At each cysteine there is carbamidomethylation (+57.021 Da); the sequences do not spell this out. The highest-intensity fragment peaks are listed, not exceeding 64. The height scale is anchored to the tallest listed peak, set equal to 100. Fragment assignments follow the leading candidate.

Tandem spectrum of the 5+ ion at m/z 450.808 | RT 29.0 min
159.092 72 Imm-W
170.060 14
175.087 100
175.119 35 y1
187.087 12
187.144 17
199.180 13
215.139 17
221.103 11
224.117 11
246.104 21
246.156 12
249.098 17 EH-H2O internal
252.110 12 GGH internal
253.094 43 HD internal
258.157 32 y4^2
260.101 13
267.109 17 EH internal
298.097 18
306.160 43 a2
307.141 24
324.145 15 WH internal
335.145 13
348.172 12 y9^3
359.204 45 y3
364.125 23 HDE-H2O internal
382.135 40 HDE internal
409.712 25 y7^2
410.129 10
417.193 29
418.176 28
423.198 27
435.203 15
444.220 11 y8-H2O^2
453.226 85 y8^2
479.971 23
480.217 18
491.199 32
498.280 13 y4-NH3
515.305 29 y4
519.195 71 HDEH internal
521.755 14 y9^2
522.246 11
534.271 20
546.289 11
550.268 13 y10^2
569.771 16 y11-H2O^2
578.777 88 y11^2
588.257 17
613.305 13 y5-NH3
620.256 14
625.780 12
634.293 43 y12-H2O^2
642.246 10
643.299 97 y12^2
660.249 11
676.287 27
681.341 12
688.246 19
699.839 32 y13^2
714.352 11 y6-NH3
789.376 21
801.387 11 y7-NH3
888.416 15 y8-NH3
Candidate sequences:
  FWHDEHIEGGHSSTDRPSR (99%)
Mods: none
Chemical formula: C96H136N32O32
Calculated monoisotopic mass: 2248.9998 Da
Intensity explained: 60%
Backbone bonds with an ion: 10 of 18
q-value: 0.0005
Neutral mass: 2249.004 Da
Order not shown by the fragments: F1-H6, S13-D15, P17-S18

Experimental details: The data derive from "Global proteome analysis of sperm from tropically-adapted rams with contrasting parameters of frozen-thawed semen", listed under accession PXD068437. Source organism: Ovis aries. Conditions of this sample: strain: hair sheep. Digestion protease: trypsin. Instrument for these spectra: Q Exactive Plus.